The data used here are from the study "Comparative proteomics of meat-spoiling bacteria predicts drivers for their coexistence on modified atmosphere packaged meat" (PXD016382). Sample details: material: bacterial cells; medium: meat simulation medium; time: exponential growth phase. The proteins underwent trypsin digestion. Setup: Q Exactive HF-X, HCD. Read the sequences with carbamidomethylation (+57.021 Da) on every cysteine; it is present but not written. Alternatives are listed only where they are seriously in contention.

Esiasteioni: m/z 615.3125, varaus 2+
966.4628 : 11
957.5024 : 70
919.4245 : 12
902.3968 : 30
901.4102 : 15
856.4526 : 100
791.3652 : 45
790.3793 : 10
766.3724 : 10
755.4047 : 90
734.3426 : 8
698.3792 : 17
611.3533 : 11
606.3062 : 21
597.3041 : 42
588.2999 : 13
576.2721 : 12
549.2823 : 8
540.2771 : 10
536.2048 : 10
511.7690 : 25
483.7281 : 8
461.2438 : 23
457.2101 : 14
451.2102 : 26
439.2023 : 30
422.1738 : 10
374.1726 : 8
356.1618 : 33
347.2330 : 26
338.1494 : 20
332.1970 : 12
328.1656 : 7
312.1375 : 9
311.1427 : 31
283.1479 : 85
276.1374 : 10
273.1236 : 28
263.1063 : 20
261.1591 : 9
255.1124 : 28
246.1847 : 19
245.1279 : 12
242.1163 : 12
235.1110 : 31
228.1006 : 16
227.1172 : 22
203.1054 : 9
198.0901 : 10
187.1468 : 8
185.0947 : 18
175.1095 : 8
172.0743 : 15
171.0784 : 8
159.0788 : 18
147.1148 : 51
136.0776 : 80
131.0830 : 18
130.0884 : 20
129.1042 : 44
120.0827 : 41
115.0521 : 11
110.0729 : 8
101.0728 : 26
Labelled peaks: 115.0521 (b_2+), 129.1042 (y_1-H2O+), 130.0884 (y_1-NH3+), 131.0830 (internal GT-CO), 136.0776 (imm Y), 147.1148 (y_1+), 159.0788 (internal GT), 172.0743 (b_3+), 175.1095 (internal TT-CO), 185.0947 (internal TT-H2O), 203.1054 (internal TT), 245.1279 (a_4+), 246.1847 (y_2+), 255.1124 (b_4-H2O+), 273.1236 (b_4+), 347.2330 (y_3+), 356.1618 (b_5-H2O+), 374.1726 (b_5+), 457.2101 (b_6-H2O+), 549.2823 (y_11-H2O++), 606.3062 (p-H2O++), 611.3533 (y_5+), 698.3792 (y_6+), 755.4047 (y_7+), 856.4526 (y_8+), 957.5024 (y_9+)
Proposed peptide: GGGTTTGSTYTVK
Certainty: 99%
Monoisotopic mass: 1228.5935 Da | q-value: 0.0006 | Protein match: Peptidoglycan hydrolase (RAK27_15350, A0AAW9KA68) | Precursor neutral mass: 1228.610 Da | Cleavage: one end was not made by the enzyme | Residues the ladder does not order: T9-Y10